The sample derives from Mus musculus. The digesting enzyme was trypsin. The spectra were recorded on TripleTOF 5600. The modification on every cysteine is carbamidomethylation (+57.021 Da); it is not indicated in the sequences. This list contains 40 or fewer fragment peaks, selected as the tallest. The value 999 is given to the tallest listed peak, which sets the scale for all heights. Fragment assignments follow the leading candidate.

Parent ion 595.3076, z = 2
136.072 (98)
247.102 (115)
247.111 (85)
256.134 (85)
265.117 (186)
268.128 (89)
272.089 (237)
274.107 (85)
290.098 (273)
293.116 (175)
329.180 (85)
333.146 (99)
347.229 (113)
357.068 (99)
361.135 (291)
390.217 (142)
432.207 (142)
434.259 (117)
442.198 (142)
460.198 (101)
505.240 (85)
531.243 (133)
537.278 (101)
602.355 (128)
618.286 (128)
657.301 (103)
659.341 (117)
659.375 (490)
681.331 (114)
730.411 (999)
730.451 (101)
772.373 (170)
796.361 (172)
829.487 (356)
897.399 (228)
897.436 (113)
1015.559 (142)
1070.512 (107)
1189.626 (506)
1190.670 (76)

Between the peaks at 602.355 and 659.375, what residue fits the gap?
Subtraction gives 57.020, which matches the residue mass of glycine (G) (57.021).

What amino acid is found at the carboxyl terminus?
K, that is, lysine.

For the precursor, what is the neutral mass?
Neutral mass = 2 × (m/z − 1.00728) = 1188.601 Da.

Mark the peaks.
y3 347.23
y4 434.26
y6 602.36
y7 659.38
y8 730.41
y9 829.49
y11 1015.56
b3 290.10
b4 361.14
b5 460.20
b6 531.24
b3-H2O 272.09
b5-H2O 442.20
a5 432.21

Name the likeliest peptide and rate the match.
1) SSDAVAGPASSLK | high, 99%

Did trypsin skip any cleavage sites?
None were missed.

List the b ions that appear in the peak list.
b3, b4, b5 and b6.